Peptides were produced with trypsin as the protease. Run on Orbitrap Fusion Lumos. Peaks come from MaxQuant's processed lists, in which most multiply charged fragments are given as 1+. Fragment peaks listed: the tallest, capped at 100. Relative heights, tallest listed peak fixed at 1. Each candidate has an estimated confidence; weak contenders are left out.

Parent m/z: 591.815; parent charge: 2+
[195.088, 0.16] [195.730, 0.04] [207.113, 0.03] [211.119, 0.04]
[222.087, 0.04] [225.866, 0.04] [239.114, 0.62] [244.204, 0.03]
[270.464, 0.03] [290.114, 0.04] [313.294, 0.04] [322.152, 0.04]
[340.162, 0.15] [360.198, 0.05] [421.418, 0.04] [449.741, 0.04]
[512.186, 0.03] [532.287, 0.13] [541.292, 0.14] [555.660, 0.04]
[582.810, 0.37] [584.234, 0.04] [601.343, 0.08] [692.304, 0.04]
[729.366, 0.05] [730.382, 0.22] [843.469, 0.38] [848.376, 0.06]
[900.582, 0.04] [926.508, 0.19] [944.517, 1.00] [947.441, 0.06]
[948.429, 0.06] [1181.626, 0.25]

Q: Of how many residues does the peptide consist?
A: Residues: 10.

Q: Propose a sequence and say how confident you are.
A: THTIELQGQR, 0.99

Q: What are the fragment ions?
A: a2 at 211.119; b2 at 239.114; b3-H2O at 322.152; b3 at 340.162; y3 at 360.198; y9-H2O^2 at 532.287; y9^2 at 541.292; precursor-H2O^2 at 582.810; y5 at 601.343; y6 at 730.382; y7 at 843.469; y8-H2O at 926.508; y8 at 944.517

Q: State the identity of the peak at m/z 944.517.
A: For m/z 944.517, the assignment is y8: the last 8 residues (TIELQGQR), charge 1+.

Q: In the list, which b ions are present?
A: b2 and b3.

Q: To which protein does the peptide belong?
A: U3 small nucleolar RNA-associated protein 12 (DIP2, Q12220), residues 382 to 391.

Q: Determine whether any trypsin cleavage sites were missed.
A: Zero.